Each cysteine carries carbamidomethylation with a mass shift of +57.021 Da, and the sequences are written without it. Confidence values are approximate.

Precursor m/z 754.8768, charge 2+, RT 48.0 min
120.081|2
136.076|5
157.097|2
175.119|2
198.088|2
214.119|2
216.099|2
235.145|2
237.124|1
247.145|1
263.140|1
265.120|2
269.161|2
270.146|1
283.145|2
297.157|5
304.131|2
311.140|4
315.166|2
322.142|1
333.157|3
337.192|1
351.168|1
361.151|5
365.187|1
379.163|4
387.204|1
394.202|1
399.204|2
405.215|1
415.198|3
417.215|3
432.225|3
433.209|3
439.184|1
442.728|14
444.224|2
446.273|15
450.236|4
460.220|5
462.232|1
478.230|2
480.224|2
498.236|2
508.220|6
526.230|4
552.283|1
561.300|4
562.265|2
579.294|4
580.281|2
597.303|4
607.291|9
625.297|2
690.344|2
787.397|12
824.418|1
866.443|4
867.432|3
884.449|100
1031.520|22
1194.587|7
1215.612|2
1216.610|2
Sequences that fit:
  VGGTYFPPEDGLTR 99%
Modifications: none; Precursor mass error: +5.5 ppm; Cleavages seen: 10 of 13; Organism: Homo sapiens
Fragment matches: imm(F) at 120.08, imm(Y) at 136.08, b2 at 157.10, y1 at 175.12, GGT-H2O internal at 198.09, b3 at 214.12, GGT internal at 216.10, TY-CO internal at 237.12, TY internal at 265.12, YF-CO internal at 283.15, b4-H2O at 297.16, GTY-H2O internal at 304.13, YF internal at 311.14, b4 at 315.17, GTY internal at 322.14, GGTY internal at 379.16, y7++ at 394.20, PPED internal at 439.18, y8++ at 442.73, y4 at 446.27, a5 at 450.24, b5-H2O at 460.22, b5 at 478.23, y5 at 561.30, a6 at 597.30, b6-H2O at 607.29, b6 at 625.30, y6 at 690.34, y7 at 787.40, y8-H2O at 866.44, y8 at 884.45, y9 at 1031.52, y10 at 1194.59

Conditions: The sample comes from Homo sapiens. Precursor fragmentation: HCD.